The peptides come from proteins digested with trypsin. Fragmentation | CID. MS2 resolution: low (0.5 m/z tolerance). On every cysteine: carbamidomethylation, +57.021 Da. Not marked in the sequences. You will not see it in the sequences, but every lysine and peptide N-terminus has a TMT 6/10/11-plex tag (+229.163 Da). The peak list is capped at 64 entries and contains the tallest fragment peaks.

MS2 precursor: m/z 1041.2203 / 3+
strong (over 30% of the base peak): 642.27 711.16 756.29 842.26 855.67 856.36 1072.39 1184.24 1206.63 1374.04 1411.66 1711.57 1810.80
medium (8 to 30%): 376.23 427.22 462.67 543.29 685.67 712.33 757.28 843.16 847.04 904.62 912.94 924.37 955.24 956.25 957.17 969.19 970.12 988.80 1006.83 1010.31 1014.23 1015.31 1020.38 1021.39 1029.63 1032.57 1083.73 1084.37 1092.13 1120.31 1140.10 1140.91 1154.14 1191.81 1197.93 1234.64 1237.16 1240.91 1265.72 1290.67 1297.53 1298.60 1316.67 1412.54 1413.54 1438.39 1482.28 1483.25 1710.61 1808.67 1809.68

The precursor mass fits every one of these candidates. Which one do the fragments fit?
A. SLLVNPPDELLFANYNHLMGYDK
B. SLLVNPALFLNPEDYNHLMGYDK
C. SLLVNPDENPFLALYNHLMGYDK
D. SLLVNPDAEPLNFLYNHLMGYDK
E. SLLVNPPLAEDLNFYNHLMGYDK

Answer: B

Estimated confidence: 99%
Assignments: 376.23 [y1], 427.22 [b6 2+], 543.29 [b3], 642.27 [b4], 711.16 [y4], 712.33 [y4 isotope], 756.29 [b5], 757.28 [b5 isotope], 842.26 [y5], 843.16 [y5 isotope], 855.67 [y12 2+], 912.94 [y13 2+], 924.37 [b7], 955.24 [y6], 956.25 [y6 isotope], 969.19 [y14 2+], 1015.31 [b16 2+], 1020.38 [b8-NH3], 1084.37 [b17 2+], 1140.91 [b18 2+], 1206.63 [y8 or b19 2+], 1234.64 [b20 2+], 1240.91 [y19 2+], 1297.53 [b10], 1374.04 [b22 2+], 1411.66 [b11], 1412.54 [b11 isotope], 1710.61 [y12]